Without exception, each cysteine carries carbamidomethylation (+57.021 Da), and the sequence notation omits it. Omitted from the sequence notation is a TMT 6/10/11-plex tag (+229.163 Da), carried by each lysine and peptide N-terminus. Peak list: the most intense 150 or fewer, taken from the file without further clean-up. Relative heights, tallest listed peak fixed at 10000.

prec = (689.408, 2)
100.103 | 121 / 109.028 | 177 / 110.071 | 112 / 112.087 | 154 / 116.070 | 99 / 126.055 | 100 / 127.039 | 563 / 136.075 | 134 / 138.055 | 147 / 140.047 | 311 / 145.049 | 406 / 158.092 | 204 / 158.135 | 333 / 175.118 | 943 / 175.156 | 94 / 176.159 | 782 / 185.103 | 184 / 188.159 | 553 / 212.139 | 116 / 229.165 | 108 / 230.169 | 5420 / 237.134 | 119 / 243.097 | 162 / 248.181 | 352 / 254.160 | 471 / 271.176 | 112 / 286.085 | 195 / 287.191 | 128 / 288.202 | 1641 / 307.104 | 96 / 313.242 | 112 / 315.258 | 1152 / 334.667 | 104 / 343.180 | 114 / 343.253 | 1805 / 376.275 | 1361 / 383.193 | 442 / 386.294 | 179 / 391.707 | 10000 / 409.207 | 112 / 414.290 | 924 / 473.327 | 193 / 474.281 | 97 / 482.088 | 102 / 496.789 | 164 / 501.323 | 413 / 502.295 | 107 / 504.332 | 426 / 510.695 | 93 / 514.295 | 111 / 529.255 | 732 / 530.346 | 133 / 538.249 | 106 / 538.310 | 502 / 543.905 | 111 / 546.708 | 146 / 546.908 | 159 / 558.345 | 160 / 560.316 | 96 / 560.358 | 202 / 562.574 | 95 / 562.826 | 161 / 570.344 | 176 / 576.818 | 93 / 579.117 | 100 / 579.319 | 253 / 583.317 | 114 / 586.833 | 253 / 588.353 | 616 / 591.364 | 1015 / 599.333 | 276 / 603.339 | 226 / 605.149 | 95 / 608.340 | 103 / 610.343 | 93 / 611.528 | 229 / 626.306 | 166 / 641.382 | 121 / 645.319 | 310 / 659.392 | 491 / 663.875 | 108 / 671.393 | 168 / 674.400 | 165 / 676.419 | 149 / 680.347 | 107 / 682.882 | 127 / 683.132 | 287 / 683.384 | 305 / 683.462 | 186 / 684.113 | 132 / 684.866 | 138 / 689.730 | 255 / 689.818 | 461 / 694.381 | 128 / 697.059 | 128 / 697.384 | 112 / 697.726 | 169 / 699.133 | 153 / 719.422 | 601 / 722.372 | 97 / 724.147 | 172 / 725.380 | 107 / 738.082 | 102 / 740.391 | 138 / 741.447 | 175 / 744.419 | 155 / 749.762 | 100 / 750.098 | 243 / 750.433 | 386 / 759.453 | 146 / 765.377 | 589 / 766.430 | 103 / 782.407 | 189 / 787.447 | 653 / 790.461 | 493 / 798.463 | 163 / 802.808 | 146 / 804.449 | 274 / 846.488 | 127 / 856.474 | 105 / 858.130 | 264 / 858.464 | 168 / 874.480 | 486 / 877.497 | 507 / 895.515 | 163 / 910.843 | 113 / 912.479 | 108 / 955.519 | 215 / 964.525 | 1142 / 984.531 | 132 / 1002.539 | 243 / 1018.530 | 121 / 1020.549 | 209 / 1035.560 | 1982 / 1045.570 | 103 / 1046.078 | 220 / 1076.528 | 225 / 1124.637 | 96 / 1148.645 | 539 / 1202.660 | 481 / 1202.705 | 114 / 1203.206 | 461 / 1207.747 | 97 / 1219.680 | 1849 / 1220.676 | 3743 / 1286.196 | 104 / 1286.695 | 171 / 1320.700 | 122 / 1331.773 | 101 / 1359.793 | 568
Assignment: IASSAQSQK - very high, 99%
Modifications: only the fixed ones
Molecular formula: C53[13C]8H106N14[15N]2O19
Matched intensity: 34%
From protein: Calponin-homology (CH) domain-containing protein (NEMVEDRAFT_v1g131745, A7STZ6)
Order not shown by the fragments: none
Annotated peaks:
tag ion 230.17
y8 1035.56
b1 343.25
y1 376.28
a1 315.26
y7 964.53
y3 591.36
b2 414.29
b6 787.45
b4 588.35
y4 719.42
y6 877.50
y5 790.46
b5 659.39
b7 874.48
y2 504.33
b3 501.32
b8 1002.54
a4 560.36
a3 473.33
a2 386.29
b4-H2O 570.34
a6 759.45
b8-H2O 984.53
a7 846.49
b5-H2O 641.38
y8-NH3 1018.53
b7-H2O 856.47

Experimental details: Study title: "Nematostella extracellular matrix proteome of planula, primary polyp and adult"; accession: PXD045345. The biological material was derived from Nematostella vectensis. The sample: material: decellularized mesoglea (extracellular matrix). Proteins were digested with trypsin. Acquisition instrument: Q Exactive.